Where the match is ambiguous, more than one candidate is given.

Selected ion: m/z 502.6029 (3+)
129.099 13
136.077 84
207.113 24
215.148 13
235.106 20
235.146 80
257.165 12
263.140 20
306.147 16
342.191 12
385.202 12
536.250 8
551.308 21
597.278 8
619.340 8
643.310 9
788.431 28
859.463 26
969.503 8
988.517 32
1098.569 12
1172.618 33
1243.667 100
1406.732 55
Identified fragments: 788.431 (y(8)+), 859.463 (y(9)+), 988.517 (y(10)+), 551.308 (y(11)++), 1172.618 (y(12)+), 1243.667 (y(13)+), 1406.732 (y(14)+), 263.140 (b(2)+), 235.146 (a(2)+), 306.147 (int YAA), 136.077 (immonium Y)
Suggested sequence: VYAAIEAGDKAAAQK
Conf.: 99%
Modified residues: none; Calculated monoisotopic mass: 1504.7886 Da; Precursor mass error: -1.1 ppm; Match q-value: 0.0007; From protein: Small ribosomal subunit protein bS20 (rpsT, P0A7U9); Organism: Escherichia coli; Order taken from the database: G8-K15

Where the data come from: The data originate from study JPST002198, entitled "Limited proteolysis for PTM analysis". Digestion was done with trypsin. What were the spectra measured on? TripleTOF 5600.